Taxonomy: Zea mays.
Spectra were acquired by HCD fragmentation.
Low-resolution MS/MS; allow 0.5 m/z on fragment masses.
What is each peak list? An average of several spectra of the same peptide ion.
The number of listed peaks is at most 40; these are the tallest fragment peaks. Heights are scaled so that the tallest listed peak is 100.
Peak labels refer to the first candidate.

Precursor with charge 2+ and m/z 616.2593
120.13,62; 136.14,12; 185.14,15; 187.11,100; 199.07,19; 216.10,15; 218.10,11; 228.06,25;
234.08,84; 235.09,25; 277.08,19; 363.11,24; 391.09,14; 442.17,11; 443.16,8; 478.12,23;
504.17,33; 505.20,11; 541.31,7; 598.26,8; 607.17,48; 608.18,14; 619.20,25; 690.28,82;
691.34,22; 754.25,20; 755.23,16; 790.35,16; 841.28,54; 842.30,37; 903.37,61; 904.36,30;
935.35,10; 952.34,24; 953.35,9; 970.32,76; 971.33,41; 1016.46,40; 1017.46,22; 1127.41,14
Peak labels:
120.13: Imm-F
234.08: a2
363.11: y3 or a3
391.09: b3
478.12: y4 or b4
754.25: y6 or b6
841.28: y7
842.30: y7 iso1
952.34: y8-H2O
970.32: y8
971.33: y8 iso1
Interpretation: NFESFEDSEK (prob. 95%)
Modifications: none; Elemental formula: C53H74N12O22; Theoretical neutral mass: 1230.5041 Da; Share of listed intensity explained: 39%; Backbone bonds with an ion: 2 of 9